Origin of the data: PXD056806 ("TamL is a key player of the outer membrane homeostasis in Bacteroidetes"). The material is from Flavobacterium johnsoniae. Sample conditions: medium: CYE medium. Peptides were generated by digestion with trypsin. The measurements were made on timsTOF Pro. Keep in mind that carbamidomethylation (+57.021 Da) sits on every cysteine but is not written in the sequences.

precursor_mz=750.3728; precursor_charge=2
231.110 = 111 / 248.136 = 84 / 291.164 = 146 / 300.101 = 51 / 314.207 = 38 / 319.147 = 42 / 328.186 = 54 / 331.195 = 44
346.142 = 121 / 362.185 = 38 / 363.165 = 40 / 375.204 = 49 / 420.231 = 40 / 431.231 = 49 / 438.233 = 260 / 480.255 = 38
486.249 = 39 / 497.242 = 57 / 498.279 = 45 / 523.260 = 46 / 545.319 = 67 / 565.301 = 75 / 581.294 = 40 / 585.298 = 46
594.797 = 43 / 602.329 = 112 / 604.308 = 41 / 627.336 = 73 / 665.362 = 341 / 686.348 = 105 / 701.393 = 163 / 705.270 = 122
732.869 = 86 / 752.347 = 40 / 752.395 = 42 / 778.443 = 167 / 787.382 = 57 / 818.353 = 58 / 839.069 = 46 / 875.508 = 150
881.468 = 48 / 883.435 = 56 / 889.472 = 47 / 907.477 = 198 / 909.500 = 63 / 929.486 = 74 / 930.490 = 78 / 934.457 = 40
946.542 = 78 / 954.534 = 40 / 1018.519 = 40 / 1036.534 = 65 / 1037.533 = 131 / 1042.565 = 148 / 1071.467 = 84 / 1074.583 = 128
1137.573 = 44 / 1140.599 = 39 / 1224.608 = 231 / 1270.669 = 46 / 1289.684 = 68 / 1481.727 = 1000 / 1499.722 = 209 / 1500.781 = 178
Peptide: QFSTEEINIFSGK, probability 0.99
Monoisotopic mass: 1498.7304 Da | Cleavages seen: 9 of 12 | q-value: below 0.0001 | Taxon: Flavobacterium johnsoniae
Peak labels:
248.136  a2
291.164  y3
346.142  b3-NH3
363.165  b3
375.204  internal NIF
420.231  y4-H2O
438.233  y4
665.362  y6
686.348  y12++
705.270  b6-NH3
778.443  y7
818.353  b7-NH3
889.472  y8-H2O
907.477  y8
1018.519  y9-H2O
1036.534  y9
1137.573  y10
1224.608  y11
Likely interfering peptide: VLDVEAPLVYAPSK [z=2] - b3 328.186, y3 331.195, b6 627.336, y10 1074.583